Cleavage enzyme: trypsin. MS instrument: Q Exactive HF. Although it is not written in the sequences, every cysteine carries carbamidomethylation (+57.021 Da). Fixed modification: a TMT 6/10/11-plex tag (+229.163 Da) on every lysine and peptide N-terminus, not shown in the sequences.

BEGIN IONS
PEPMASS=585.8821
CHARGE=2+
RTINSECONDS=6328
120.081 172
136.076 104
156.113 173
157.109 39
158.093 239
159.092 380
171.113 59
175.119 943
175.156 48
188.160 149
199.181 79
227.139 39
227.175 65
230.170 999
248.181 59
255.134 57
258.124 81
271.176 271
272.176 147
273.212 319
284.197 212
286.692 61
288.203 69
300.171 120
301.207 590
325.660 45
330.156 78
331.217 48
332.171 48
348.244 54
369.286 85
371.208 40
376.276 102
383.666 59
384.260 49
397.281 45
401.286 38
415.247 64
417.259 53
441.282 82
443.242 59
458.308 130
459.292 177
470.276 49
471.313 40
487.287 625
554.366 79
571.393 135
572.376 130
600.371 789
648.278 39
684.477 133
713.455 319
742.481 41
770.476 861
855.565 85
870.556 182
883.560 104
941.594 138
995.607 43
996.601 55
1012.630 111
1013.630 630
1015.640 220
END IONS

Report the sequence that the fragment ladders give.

Precursor: m/z 585.8821; charge: 2+; neutral mass: 1169.750 Da.

The y ions, taken from the C-terminus, build up from water plus a proton (19.018):
y1 175.119: +156.101 = R
y2 288.203: +113.084 = L/I
y3 401.286: +113.083 = L/I
y4 458.308: +57.022 = G
y5 571.393: +113.085 = L/I
y6 684.477: +113.084 = L/I
y7 870.556: +186.079 = W
MH+ - last y ion: 300.20 = A with the terminal +229.16

b ladder from the N-terminus, baseline proton = 1.007:
b1 301.207: +300.200 = A with the terminal +229.16
b2 487.287: +186.080 = W
b3 600.371: +113.084 = L/I
b4 713.455: +113.084 = L/I
b5 770.476: +57.021 = G
b6 883.560: +113.084 = L/I
From the last b ion to the whole peptide (MH+ - H2O): 269.19 = possibly L/I + R

So the match is AWLLGLLR, and its mass works out to 1169.749 Da. Note that the steps do not separate L from I.

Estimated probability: 99%
Fragment matches: 175.119 y1, 288.203 y2, 401.286 y3, 458.308 y4, 571.393 y5, 684.477 y6, 870.556 y7, 301.207 b1, 487.287 b2, 600.371 b3, 713.455 b4, 770.476 b5, 883.560 b6, 157.109 y1-H2O, 158.093 y1-NH3, 271.176 y2-NH3, 384.260 y3-NH3, 441.282 y4-NH3, 554.366 y5-NH3, 273.212 a1, 459.292 a2, 572.376 a3, 742.481 a5, 855.565 a6, 171.113 internal-LG, 199.181 internal-LL-CO, 227.175 internal-LL, 272.176 internal-WL-CO, 284.197 internal-LLG, 300.171 internal-WL, 397.281 internal-LLGL, 470.276 internal-WLLG, 159.092 immonium W, 230.170 cleaved tag